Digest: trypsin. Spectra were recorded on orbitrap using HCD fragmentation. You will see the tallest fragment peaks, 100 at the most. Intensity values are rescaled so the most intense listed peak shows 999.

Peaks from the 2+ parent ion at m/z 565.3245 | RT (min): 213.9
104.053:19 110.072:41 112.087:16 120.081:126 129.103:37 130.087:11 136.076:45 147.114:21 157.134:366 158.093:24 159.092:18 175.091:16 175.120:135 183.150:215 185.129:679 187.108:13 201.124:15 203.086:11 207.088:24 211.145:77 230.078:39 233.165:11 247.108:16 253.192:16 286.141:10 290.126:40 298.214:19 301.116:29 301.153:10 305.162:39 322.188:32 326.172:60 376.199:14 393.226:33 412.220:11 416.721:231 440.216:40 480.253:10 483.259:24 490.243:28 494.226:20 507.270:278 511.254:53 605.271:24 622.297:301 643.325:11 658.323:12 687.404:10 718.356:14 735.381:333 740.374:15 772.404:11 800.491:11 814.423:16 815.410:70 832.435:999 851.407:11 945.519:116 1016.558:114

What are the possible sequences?
IALPLDNAFR, probability 99%

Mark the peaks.
m/z 112.087: immonium R-NH3
m/z 120.081: immonium F
m/z 157.134: a2
m/z 158.093: y1-NH3
m/z 175.120: y1
m/z 183.150: int(LP-CO)
m/z 185.129: b2
m/z 211.145: int(LP)
m/z 230.078: int(DN)
m/z 298.214: b3
m/z 301.116: int(DNA)
m/z 305.162: y2-NH3
m/z 322.188: y2
m/z 326.172: int(PLD)
m/z 376.199: y3-NH3
m/z 393.226: y3
m/z 416.721: y7²⁺
m/z 440.216: int(PLDN)
m/z 490.243: y4-NH3
m/z 507.270: y4
m/z 511.254: int(PLDNA)
m/z 605.271: y5-NH3
m/z 622.297: y5
m/z 658.323: int(PLDNAF)
m/z 718.356: y6-NH3
m/z 735.381: y6
m/z 814.423: y7-H2O
m/z 815.410: y7-NH3
m/z 832.435: y7
m/z 945.519: y8
m/z 1016.558: y9

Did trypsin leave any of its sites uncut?
No site was missed.